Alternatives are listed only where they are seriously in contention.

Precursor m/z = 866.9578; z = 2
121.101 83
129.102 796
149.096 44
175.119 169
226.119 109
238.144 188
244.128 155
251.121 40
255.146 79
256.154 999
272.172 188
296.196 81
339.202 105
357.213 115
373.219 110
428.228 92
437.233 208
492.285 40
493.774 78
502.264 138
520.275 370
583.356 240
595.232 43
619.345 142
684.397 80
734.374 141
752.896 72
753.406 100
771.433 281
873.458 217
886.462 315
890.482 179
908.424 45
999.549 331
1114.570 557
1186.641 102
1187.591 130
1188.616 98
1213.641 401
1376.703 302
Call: LDKYVDLDSTPITPR, probability 0.99
Molecular formula: C77H125N19O26
Intensity explained: 54%
Backbone bonds with an ion: 12 of 14
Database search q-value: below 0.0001
Protein's organism: Myxococcus xanthus
Precursor neutral mass: 1731.901 Da
Fragment ions: 175.119 y1; 272.172 y2; 373.219 y3; 583.356 y5; 684.397 y6; 771.433 y7; 886.462 y8; 999.549 y9; 1114.570 y10; 1213.641 y11; 1376.703 y12; 752.896 y13^2+; 357.213 b3; 520.275 b4; 619.345 b5; 734.374 b6; 255.146 y2-NH3; 339.202 b3-H2O; 502.264 b4-H2O; 244.128 int(DK)

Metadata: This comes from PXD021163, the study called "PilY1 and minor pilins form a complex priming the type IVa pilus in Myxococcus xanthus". The sample derives from Myxococcus xanthus DK 1622. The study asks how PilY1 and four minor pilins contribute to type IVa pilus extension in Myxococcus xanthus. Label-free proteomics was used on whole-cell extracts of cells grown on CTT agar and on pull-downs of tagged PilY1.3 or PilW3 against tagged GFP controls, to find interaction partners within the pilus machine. Sample conditions: strain: DK1622 derivative. Digestion: trypsin. Tandem mass spectra were obtained on Q Exactive.